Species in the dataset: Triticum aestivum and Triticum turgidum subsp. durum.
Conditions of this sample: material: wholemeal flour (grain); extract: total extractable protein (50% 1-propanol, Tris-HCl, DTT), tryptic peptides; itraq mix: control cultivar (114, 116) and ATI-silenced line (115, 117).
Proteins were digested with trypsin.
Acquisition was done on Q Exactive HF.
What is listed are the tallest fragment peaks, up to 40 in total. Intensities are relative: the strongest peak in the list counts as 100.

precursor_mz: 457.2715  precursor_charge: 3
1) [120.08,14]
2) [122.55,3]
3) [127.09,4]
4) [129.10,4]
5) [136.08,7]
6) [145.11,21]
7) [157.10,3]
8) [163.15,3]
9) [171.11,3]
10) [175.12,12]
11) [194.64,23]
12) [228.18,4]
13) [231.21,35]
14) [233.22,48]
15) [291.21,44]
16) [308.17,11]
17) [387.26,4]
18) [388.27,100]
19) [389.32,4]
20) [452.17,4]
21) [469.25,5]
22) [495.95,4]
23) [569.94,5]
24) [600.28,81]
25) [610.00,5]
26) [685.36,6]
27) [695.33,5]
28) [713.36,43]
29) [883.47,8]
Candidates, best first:
* [iTRAQ4plex]-YYEILGVPK[iTRAQ4plex] - near certain
Formula: C61[13C]6H104N12[15N]2O16; Theoretical neutral mass: 1368.7897 Da; Share of listed intensity explained: 68%; Bonds covered: 6 of 8; Order not shown by the fragments: Y2-E3, L5-G6
Annotation: 129.10 -> GV-CO internal; 136.08 -> imm(Y); 145.11 -> tag ion; 157.10 -> GV internal; 171.11 -> LG internal; 194.64 -> y2++; 291.21 -> y1; 308.17 -> b1; 388.27 -> y2; 600.28 -> b3; 713.36 -> b4; 883.47 -> b6